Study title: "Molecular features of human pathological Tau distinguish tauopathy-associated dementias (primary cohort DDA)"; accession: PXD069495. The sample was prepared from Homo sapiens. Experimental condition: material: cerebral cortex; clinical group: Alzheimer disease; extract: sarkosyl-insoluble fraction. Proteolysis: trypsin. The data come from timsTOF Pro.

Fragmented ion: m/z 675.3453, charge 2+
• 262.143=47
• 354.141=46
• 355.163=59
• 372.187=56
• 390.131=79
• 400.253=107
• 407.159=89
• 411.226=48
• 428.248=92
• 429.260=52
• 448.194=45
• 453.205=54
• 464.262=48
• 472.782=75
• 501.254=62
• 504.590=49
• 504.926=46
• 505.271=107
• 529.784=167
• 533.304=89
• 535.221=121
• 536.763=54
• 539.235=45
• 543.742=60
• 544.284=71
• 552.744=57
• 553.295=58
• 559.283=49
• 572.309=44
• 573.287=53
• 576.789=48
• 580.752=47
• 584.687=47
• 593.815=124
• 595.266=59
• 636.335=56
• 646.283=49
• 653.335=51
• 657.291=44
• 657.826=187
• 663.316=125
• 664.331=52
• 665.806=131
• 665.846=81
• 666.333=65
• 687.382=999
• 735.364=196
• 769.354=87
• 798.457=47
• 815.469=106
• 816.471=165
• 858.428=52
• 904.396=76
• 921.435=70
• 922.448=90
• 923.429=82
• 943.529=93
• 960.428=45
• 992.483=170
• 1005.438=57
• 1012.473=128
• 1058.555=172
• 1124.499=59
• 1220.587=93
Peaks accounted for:
533.304: y5
687.382: y7
815.469: y8
943.529: y9
1058.555: y10
529.784: y10 2+
593.815: y11 2+
407.159: b3
535.221: b4
663.316: b5
572.309: y6-H2O
798.457: y8-NH3
390.131: b3-NH3
646.283: b5-NH3
666.333: precursor-H2O 2+
372.187: int(DQK)
Peptide call: YQDQKPGTSGLR (near certain)
Elemental formula: C57H92N18O20
Theoretical neutral mass: 1348.6735 Da
Precursor error: +1.9 ppm
Intensity explained: 41%
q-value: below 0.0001
Protein: Phosphoglucomutase-1 (PGM1, P36871)
Residues: 12-23
Taxon: Homo sapiens
Measured neutral mass: 1348.676 Da